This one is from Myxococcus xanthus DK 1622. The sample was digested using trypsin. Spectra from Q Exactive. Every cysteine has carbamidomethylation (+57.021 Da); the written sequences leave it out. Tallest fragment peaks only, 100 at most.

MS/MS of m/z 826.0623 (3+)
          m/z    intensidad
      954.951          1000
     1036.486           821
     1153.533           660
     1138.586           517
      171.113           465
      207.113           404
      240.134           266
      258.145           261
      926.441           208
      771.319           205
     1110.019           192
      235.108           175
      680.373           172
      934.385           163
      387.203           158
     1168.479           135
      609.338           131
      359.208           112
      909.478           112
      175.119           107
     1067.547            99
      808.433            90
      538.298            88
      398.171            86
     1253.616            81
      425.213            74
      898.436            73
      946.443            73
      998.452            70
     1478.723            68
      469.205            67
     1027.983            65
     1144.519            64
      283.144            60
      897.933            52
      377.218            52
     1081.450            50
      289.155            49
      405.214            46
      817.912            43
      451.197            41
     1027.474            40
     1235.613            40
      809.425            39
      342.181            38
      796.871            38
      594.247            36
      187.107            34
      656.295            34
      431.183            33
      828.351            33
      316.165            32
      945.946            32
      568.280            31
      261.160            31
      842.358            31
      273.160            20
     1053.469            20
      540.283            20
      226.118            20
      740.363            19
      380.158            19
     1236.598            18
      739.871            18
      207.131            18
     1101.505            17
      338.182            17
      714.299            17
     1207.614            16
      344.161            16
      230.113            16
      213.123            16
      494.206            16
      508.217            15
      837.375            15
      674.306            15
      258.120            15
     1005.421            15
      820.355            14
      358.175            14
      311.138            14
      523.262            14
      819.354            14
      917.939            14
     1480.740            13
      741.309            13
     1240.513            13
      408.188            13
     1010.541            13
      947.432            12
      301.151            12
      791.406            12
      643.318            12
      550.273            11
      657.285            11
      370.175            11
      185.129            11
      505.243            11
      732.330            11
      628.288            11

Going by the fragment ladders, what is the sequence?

Precursor record: m/z 826.0623 | charge 3+ | neutral mass 2475.165 Da.

The y ions, taken from the C-terminus, build up from water plus a proton (19.018):
y1 175.119: +156.101 = R
y2 338.182: +163.063 = Y
y3 425.213: +87.031 = S
y4 538.298: +113.085 = L/I
y5 609.338: +71.040 = A
y6 680.373: +71.035 = A
y7 808.433: +128.060 = Q
y8 909.478: +101.045 = T
y10 1067.547: +158.069 = a gap, perhaps A + S, or G + T
y11 1138.586: +71.039 = A
y12 1253.616: +115.030 = perhaps D
y14 1478.723: +225.107 = a gap, perhaps P + Q
Last y ion to MH+: 997.45 = residues left unassigned

Reading from the N-terminal end, the b series starts at a proton (1.007):
b2 171.113: +170.106 = a gap, perhaps A + V, or G + L/I
b3 258.145: +87.032 = S
b4 405.214: +147.069 = F
b5 568.280: +163.066 = Y
b(n) 842.358: +274.078 = a gap, perhaps C(+57.02) + N
b(n) 998.452: +156.094 = R

Reading, N- to C-terminus: <170.106>SFY<274.078>R<225.107><115.030>A<158.069>TQAALSYR (unresolved stretches are given as masses). I and L are not distinguished.

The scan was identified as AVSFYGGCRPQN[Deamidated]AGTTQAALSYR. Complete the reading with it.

AV accounts for the 170.106 gap (calc. 170.106).
GGC[Carbamidomethyl] accounts for the 274.078 gap (calc. 274.074).
PQ accounts for the 225.107 gap (calc. 225.111).
N[Deamidated] accounts for the 115.030 gap (calc. 115.027).
GT accounts for the 158.069 gap (calc. 158.069).
Whole peptide: calculated 2475.160 Da, measured 2475.165.

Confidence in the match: near certain
Fragment matches:
954.951 → y18(2+)
1036.486 → y19(2+)
1153.533 → y21(2+)
1138.586 → y11
171.113 → b2
207.113 → internal SF-CO
240.134 → b3-H2O
258.145 → b3
926.441 → y17(2+)
1110.019 → y20(2+)
235.108 → internal SF
680.373 → y6
387.203 → b4-H2O
609.338 → y5
909.478 → y8
175.119 → y1
1067.547 → y10
808.433 → y7
538.298 → y4
398.171 → internal SFY
1253.616 → y12
425.213 → y3
898.436 → y16(2+) isotope
946.443 → y18-NH3(2+)
998.452 → b9
1478.723 → y14
469.205 → internal PQN[Deamidated]AG
1027.983 → y19-H2O(2+) isotope
283.144 → internal FY-CO
897.933 → y16(2+)
377.218 → a4
405.214 → b4
817.912 → y15(2+)
1027.474 → y19-H2O(2+)
1235.613 → y12-H2O
187.107 → internal VS
431.183 → internal GGCR
945.946 → y18-H2O(2+)
568.280 → b5
842.358 → b8
540.283 → a5
226.118 → internal PQ
380.158 → internal SFY-H2O
1236.598 → y12-NH3
739.871 → y14(2+)
1101.505 → y20-NH3(2+)
338.182 → y2
230.113 → internal TQ
311.138 → internal FY
408.188 → y3-NH3
301.151 → internal TQA
791.406 → y7-NH3
185.129 → internal AL